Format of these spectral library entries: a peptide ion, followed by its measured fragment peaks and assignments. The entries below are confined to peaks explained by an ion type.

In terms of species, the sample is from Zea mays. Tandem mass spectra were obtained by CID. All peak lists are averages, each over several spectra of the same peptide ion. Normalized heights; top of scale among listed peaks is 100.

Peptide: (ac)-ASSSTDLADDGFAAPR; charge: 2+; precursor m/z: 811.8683
270.103 = 13 (b(3)-H2O)
272.165 = 19 (y(2))
288.115 = 7 (b(3))
343.203 = 20 (y(3))
357.134 = 19 (b(4)-H2O)
375.145 = 11 (b(4))
391.140 = 8 (internal-SSTD)
414.238 = 18 (y(4))
458.180 = 18 (b(5)-H2O)
561.304 = 10 (y(5))
573.205 = 23 (b(6)-H2O)
591.216 = 28 (b(6))
618.326 = 31 (y(6))
704.298 = 19 (b(7))
733.352 = 30 (y(7))
775.336 = 11 (b(8))
848.377 = 74 (y(8))
919.414 = 100 (y(9))
1032.497 = 36 (y(10))
1147.523 = 26 (y(11))
1248.572 = 16 (y(12))
1335.603 = 8 (y(13))
Match confidence: 99%

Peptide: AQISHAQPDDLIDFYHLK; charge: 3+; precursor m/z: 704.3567
328.108 = 15 (internal-PDD)
397.248 = 11 (y(3))
424.188 = 7 (internal-SHAQ)
441.191 = 8 (internal-PDDL)
468.245 = 10 (y(7)++)
532.236 = 25 (b(10)++)
560.311 = 15 (y(4))
563.215 = 10 (internal-DFYH)
588.778 = 14 (b(11)++)
608.306 = 14 (b(6))
669.300 = 8 (internal-PDDLID)
688.338 = 21 (y(11)++)
707.377 = 29 (y(5))
736.363 = 71 (b(7))
822.403 = 100 (y(6))
856.415 = 7 (y(14)++)
899.929 = 12 (y(15)++)
935.485 = 50 (y(7))
948.444 = 8 (b(9))
956.469 = 17 (y(16)++)
1048.570 = 9 (y(8))
1063.466 = 36 (b(10))
1163.595 = 9 (y(9))
1176.550 = 21 (b(11))
Match confidence: 99%

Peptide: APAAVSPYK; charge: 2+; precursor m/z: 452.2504
141.102 = 7 (a(2))
169.098 = 11 (b(2))
240.140 = 11 (b(3))
311.174 = 5 (b(4))
407.234 = 7 (y(3))
416.737 = 56 (y(8)++)
494.266 = 24 (y(4))
593.333 = 25 (y(5))
664.375 = 48 (y(6))
665.370 = 11 (y(6) 13C)
735.410 = 100 (y(7))
757.394 = 3 (b(8))
832.473 = 3 (y(8))
Match confidence: 99%

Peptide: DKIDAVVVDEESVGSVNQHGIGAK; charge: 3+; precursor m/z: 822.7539
357.214 = 22 (b(3))
445.272 = 34 (y(5))
461.149 = 21 (internal-DEES)
469.251 = 24 (b(9)-H2O++)
534.277 = 24 (y(11)++)
583.802 = 22 (y(12)++)
614.347 = 23 (a(6))
627.324 = 25 (y(13)++)
641.798 = 28 (b(12)-H2O++)
642.341 = 95 (b(6))
643.333 = 49 (b(6) 13C)
691.846 = 30 (y(14)++)
693.357 = 23 (y(7)-NH3)
741.405 = 36 (b(7))
763.360 = 23 (b(15)-H2O++)
824.425 = 56 (y(8))
840.467 = 81 (b(8))
912.941 = 52 (y(18)++)
923.473 = 22 (y(9))
998.001 = 40 (y(20)++)
998.493 = 70 (y(20)++ 13C)
1055.517 = 67 (y(21)++)
1067.559 = 84 (y(11))
1084.554 = 36 (b(10))
1112.050 = 100 (y(22)++)
1253.627 = 25 (y(13))
1254.646 = 27 (y(13) 13C)
1300.604 = 27 (b(12))
Match confidence: 99%

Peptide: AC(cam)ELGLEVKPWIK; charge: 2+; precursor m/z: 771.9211
232.070 = 17 (b(2))
284.133 = 6 (internal-PW)
290.075 = 7 (internal-C(cam)E)
361.111 = 69 (b(3))
397.218 = 7 (internal-PWI)
403.157 = 11 (internal-C(cam)EL)
446.201 = 10 (a(4))
446.268 = 7 (y(3))
474.193 = 19 (b(4))
503.221 = 7 (a(5))
525.309 = 11 (y(4)-H2O)
531.214 = 29 (b(5))
535.317 = 9 (y(9)++)
543.320 = 100 (y(4))
591.856 = 19 (y(10)++)
616.304 = 17 (a(6))
644.297 = 26 (b(6))
647.372 = 7 (y(11)-H2O++)
656.378 = 20 (y(11)++)
671.414 = 42 (y(5))
736.391 = 26 (y(12)++)
762.905 = 15 (precursor-H2O++)
872.405 = 21 (b(8))
881.513 = 7 (y(7)-H2O)
899.523 = 61 (y(7))
1000.499 = 6 (b(9))
1012.606 = 28 (y(8))
1069.625 = 85 (y(9))
1182.710 = 23 (y(10))
1283.628 = 6 (b(11))
1311.750 = 13 (y(11))
Match confidence: 99%

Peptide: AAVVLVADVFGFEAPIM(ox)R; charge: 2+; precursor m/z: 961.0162
341.212 = 39 (b(4))
426.299 = 23 (a(5))
454.295 = 100 (b(5))
532.284 = 97 (y(4))
553.361 = 85 (b(6))
603.319 = 55 (y(5))
624.399 = 47 (b(7))
732.361 = 45 (y(6))
739.424 = 88 (b(8))
838.491 = 75 (b(9))
872.453 = 26 (y(8)-CH4SO)
879.424 = 44 (y(7))
936.448 = 85 (y(8))
985.559 = 28 (b(10))
1083.514 = 86 (y(9))
1182.584 = 24 (y(10))
1297.611 = 25 (y(11))
1298.616 = 27 (y(11) 13C)
1368.646 = 36 (y(12))
1467.719 = 15 (y(13))
Match confidence: 99%